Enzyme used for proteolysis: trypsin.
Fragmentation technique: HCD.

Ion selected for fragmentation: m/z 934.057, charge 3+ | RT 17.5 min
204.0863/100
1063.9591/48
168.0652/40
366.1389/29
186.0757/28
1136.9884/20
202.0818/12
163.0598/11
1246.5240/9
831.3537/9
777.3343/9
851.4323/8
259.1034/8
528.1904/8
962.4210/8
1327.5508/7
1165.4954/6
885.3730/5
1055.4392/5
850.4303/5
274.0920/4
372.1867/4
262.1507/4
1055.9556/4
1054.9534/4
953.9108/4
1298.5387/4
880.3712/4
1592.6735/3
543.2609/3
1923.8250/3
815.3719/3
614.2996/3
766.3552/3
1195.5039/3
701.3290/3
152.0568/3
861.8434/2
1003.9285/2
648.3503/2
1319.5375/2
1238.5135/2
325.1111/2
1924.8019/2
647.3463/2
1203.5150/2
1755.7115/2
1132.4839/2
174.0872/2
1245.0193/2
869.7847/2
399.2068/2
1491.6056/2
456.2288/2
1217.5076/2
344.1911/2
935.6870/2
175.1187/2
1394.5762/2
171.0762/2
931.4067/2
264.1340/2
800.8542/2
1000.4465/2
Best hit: NSGLYTC[+57.0215]QANNSASGHSR plus an N-glycan near 876 Da; its composition is open
How sure: fairly confident
Marked peaks:
204.0863/100 <ox HexNAc>
1063.9591/48 <Y1 2+>
168.0652/40 <ox HexNAc-2H2O>
366.1389/29 <ox HexHexNAc>
186.0757/28 <ox HexNAc-H2O>
1136.9884/20 <Y1+Fuc 2+>
202.0818/12 <b2>
163.0598/11 <?>
1246.5240/9 <Y3 2+>
831.3537/9 <Y3 3+>
777.3343/9 <Y2 3+>
851.4323/8 <?>
259.1034/8 <b3>
528.1904/8 <ox Hex2HexNAc>
962.4210/8 <Y0 2+>
1327.5508/7 <Y4 2+>
1165.4954/6 <Y2 2+>
885.3730/5 <Y4 3+>
1055.4392/5 <?>
850.4303/5 <?>
274.0920/4 <?>
372.1867/4 <b4>
262.1507/4 <y2>
1055.9556/4 <?>
1054.9534/4 <?>
953.9108/4 <?>
1298.5387/4 <?>
880.3712/4 <?>
1592.6735/3 <?>
543.2609/3 <y5>
1923.8250/3 <Y0>
815.3719/3 <y8>
614.2996/3 <y6>
766.3552/3 <?>
1195.5039/3 <?>
701.3290/3 <y7>
152.0568/3 <?>
861.8434/2 <?>
1003.9285/2 <?>
648.3503/2 <?>
1319.5375/2 <?>
1238.5135/2 <Y2+Fuc 2+>
325.1111/2 <?>
1924.8019/2 <?>
647.3463/2 <?>
1203.5150/2 <?>
1755.7115/2 <?>
1132.4839/2 <?>
174.0872/2 <a2>
1245.0193/2 <?>
869.7847/2 <?>
399.2068/2 <y3>
1491.6056/2 <?>
456.2288/2 <y4>
1217.5076/2 <?>
344.1911/2 <a4>
935.6870/2 <?>
175.1187/2 <y1>
1394.5762/2 <?>
171.0762/2 <?>
931.4067/2 <?>
264.1340/2 <?>
800.8542/2 <?>
1000.4465/2 <y10>